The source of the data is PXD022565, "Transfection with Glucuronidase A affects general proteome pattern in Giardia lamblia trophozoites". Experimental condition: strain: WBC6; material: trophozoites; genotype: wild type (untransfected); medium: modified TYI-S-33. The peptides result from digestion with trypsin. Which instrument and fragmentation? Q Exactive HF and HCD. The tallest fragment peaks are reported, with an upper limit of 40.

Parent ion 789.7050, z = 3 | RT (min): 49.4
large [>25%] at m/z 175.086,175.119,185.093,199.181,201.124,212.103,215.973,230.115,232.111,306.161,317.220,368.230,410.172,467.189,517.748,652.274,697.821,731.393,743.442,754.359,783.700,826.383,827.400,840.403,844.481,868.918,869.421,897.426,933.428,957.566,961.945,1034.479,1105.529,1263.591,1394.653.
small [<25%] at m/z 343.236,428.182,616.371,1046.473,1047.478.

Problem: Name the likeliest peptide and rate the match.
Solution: QTNTGWTALMSAAHAGYASIC[Carbamidomethyl]R, secure, 99%

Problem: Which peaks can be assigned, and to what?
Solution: 175.119 (y1), 201.124 (internal SI), 212.103 (b2-H2O), 230.115 (b2), 428.182 (b4-NH3), 517.748 (y9 2+), 697.821 (y13 2+), 754.359 (y14 2+), 783.700 (precursor-H2O 3+), 826.383 (y7), 840.403 (y16 2+), 897.426 (y8), 933.428 (y17 2+), 961.945 (y18 2+), 1034.479 (y9), 1105.529 (y10), 1263.591 (y12), 1394.653 (y13)

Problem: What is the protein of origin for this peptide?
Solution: Protein 21.1 (QR46_3056, A0A132NSD1), residues 664 to 685.

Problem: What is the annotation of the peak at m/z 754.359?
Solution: The peak at m/z 754.359 comes from y14 2+, that is, the last 14 residues (LMSAAHAGYASICR), charge 2+.

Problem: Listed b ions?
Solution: b2.

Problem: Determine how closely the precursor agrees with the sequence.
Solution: Error in ppm: +1.5 (calculated m/z 789.7038).